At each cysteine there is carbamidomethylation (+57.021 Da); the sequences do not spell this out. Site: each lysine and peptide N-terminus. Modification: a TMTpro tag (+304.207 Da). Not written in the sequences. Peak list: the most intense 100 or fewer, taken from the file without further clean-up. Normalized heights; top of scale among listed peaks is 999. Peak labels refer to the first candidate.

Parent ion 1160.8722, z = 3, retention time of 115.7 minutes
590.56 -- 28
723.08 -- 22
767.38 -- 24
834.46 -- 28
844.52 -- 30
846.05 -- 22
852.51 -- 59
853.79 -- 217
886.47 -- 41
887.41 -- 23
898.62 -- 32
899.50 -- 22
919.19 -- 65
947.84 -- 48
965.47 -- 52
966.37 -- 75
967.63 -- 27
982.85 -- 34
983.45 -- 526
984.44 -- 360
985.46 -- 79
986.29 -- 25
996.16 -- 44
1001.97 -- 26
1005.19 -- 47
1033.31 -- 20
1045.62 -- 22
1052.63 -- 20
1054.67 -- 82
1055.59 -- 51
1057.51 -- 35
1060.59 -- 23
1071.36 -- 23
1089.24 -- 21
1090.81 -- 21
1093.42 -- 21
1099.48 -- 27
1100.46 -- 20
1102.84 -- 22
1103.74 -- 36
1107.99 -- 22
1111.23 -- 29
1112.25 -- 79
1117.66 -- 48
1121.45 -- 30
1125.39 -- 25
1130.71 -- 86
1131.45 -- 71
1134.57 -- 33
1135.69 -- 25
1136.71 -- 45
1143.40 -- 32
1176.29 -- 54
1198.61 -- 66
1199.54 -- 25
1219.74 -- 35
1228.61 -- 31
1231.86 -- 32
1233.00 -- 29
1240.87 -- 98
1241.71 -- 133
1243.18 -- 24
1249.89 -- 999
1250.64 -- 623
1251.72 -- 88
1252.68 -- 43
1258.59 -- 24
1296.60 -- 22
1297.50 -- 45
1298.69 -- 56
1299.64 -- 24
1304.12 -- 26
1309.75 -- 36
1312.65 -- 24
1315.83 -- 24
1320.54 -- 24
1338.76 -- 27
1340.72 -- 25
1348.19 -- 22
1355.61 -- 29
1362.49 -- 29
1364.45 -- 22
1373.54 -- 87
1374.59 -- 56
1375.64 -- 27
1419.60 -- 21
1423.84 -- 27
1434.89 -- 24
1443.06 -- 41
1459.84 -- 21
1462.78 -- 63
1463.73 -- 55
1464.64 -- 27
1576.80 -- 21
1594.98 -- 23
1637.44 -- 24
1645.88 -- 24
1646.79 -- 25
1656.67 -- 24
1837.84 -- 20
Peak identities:
767.38  b4
853.79  b12++
886.47  y8
887.41  y8 13C
898.62  b5
899.50  b5 13C
983.45  y9
984.44  y9 13C
1054.67  b16++
1130.71  y10
1198.61  b8
1199.54  b8 13C
1240.87  b19-H2O++
1241.71  y11-NH3
1249.89  b19++
1258.59  y11
1373.54  y12
1374.59  y12 13C
1462.78  b10
1463.73  b10 13C
1576.80  b11
Peptide candidates: {"LTFTMGDQTYNEMGDVDQFPPPETWGSL": 0.90}
Chemical formula: C149[13C]7H227N33[15N]2O51S2 | Mass error: +2.5 ppm | Backbone bonds with an ion: 11 of 27 | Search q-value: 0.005 | Source protein: ADP-ribosylation factor-binding protein GGA1 (GGA1, Q9UJY5) | Residues the ladder does not order: L1-T4, G6-Q8, T9-Y10, M13-V16, P21-L28

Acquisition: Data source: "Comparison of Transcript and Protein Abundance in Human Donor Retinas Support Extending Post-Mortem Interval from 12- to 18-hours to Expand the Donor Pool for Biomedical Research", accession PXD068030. The sample under study is from Homo sapiens. Proteins were digested with trypsin. Acquisition: CID on Orbitrap Eclipse. Fragment masses are of low resolution, good to about 0.5 m/z.